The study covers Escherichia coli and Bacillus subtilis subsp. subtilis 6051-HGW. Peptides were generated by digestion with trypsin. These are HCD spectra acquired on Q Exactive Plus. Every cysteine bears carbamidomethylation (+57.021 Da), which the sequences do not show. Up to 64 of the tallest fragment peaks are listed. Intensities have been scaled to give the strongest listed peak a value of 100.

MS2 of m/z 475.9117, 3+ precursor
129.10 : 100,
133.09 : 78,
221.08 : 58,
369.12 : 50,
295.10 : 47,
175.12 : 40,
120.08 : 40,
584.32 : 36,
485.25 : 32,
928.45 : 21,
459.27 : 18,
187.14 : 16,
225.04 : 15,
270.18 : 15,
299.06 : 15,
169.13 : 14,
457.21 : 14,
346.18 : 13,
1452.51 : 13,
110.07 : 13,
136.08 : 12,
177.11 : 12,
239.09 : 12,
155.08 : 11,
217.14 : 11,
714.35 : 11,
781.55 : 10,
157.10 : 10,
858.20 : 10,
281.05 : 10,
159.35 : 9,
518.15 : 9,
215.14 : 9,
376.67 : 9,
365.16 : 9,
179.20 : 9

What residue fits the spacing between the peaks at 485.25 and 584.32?
It works out to 99.07, which fits valine (V) (residue mass 99.07).

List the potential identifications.
GVIMPGTGEVYFR, 99%

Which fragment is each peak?
imm. F = 120.08, a2 = 129.10, imm. Y = 136.08, b2 = 157.10, y1 = 175.12, b3 = 270.18, y3 = 485.25, y4 = 584.32, y8 = 928.45

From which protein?
Oligopeptide-binding protein OppA (oppA, P24141, Bacillus subtilis), residues 528 to 540.